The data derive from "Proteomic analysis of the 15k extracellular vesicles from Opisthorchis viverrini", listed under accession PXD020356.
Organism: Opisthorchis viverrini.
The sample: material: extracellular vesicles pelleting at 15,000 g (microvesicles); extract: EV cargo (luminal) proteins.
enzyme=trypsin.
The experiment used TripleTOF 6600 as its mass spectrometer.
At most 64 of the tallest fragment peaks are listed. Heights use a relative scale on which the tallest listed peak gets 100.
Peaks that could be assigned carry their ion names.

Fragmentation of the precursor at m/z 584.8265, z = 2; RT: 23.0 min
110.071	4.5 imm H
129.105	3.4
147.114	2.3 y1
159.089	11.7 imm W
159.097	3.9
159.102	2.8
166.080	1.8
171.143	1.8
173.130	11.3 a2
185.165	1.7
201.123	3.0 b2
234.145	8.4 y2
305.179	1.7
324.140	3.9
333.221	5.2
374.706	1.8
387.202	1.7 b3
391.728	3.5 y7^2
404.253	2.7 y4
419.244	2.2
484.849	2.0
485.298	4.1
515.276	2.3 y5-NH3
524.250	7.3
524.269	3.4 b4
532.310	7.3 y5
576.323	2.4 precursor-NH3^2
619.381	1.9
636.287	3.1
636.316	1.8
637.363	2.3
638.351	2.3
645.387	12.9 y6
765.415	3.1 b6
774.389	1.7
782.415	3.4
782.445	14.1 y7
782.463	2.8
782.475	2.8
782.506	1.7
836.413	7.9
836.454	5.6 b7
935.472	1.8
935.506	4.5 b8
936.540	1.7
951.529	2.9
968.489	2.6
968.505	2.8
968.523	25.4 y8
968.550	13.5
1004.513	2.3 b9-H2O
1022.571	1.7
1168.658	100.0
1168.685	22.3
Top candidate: SIWHLQAVSK (confidence 0.99)
Calculated monoisotopic mass: 1167.6400 Da
Precursor neutral mass: 1167.638 Da
Order taken from the database: S1-I2